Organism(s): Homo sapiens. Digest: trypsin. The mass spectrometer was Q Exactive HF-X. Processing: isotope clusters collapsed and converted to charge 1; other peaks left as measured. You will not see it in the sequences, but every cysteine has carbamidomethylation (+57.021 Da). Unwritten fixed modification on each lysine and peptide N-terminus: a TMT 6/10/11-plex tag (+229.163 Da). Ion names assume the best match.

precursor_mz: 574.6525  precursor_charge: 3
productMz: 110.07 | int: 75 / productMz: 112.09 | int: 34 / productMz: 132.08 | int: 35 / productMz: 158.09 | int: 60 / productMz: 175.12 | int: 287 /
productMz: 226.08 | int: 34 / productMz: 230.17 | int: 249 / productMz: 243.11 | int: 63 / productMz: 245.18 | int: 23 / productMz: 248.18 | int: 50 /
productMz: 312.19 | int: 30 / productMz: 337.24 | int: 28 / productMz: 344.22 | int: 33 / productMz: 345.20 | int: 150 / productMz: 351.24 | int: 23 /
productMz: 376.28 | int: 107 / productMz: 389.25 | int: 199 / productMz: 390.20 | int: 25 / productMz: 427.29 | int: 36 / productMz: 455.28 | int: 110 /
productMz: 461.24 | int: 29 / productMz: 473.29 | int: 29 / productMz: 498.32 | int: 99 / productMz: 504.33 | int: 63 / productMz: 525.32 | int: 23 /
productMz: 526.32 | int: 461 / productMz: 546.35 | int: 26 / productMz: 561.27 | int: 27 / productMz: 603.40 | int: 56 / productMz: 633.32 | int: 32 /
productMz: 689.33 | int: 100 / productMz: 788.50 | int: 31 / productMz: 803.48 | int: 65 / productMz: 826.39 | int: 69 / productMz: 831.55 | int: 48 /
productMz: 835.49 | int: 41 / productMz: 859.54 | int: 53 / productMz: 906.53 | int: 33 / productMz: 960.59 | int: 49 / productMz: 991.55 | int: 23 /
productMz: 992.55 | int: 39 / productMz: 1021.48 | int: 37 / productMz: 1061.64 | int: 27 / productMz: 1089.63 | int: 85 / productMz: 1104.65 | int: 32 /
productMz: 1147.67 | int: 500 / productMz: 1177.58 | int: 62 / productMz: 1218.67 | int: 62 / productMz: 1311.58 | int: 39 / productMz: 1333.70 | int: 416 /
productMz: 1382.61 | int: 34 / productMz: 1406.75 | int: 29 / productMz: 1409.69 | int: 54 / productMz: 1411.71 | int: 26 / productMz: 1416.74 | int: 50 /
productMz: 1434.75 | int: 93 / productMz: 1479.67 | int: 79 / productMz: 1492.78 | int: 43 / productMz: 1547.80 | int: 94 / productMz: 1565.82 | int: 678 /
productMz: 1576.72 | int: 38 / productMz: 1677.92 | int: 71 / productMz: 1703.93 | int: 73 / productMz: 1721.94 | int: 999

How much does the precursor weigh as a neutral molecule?
By the relation M = (m/z − 1.00728) × 3, M is 1720.936 Da.

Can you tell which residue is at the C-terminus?
Arginine, R.

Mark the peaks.
175.12 y1 +R, 389.25 y3 +TI, 633.32 y5 +ED, 1021.48 y9, 344.22 b1 +N, 351.24 b2(2+) +K, 788.50 b3 +S, 859.54 b4 +A, 960.59 b5 +T, 1089.63 b6 +E, 1218.67 b7 +E, 1333.70 b8 +D, 1434.75 b9 +T, 158.09 y1-17, 1416.74 b9-18, 831.55 a4, 1061.64 a6, 1406.75 a9, 1721.94 precursor, 112.09 imm R-17, 230.17 intact tag

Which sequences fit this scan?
{"NKSATEEDTIR": "99%"}

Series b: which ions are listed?
b1, b2, b3, b4, b5, b6, b7, b8 and b9.

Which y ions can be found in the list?
y1, y3, y5 and y9.

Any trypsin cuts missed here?
It contains 1, located after K2.

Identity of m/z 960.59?
Ion b5 is the peak at m/z 960.59: the first 5 residues (NKSAT), charge 1+.